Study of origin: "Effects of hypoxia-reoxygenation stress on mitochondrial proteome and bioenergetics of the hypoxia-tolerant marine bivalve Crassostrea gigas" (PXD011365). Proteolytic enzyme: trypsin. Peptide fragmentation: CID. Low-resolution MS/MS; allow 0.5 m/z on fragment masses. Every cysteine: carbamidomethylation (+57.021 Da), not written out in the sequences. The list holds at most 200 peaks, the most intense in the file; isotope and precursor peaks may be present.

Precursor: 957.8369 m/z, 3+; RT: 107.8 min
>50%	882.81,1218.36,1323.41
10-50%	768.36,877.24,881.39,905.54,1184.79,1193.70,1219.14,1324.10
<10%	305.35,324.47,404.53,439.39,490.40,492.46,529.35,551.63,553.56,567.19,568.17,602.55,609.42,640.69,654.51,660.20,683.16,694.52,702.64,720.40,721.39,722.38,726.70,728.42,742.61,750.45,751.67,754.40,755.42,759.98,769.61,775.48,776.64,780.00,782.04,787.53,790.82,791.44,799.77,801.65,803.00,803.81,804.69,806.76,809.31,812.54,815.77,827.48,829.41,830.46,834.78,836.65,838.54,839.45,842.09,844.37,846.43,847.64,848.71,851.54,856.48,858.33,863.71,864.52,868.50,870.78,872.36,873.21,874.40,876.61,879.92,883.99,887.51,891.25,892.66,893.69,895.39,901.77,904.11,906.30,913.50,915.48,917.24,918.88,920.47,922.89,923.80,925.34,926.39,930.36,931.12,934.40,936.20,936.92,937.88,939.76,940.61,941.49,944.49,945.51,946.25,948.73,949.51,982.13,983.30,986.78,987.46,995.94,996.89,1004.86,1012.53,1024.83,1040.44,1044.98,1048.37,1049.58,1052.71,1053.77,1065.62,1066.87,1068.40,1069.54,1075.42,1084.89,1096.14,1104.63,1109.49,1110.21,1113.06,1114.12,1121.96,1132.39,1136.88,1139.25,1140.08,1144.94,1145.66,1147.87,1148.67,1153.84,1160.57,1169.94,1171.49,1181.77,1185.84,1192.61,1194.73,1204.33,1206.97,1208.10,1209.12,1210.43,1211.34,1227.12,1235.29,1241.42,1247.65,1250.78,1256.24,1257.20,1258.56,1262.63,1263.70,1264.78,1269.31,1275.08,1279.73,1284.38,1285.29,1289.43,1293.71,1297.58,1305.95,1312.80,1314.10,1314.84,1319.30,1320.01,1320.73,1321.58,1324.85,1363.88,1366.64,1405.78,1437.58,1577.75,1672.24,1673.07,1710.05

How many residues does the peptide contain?
26 residues.

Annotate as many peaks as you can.
ion	m/z
y5	567.19
y7	768.36
y8	881.39
y10	1065.62
y13	1366.64
y20^2	1113.06
y22^2	1218.36
y24^2	1323.41
y24^3	882.81
b15^2	839.45
b19^2	1052.71

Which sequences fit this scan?
IIPIPINEEQKTEGDEIAINSYVASK (99%)

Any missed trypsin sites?
1; cleavage was missed after K11.

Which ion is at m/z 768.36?
The m/z 768.36 peak is y7, meaning the last 7 residues (NSYVASK), charge 1+.

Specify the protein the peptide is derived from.
Putative 39S ribosomal protein L24, mitochondrial (CGI_10005055, K1PPY9), residues 177 to 202.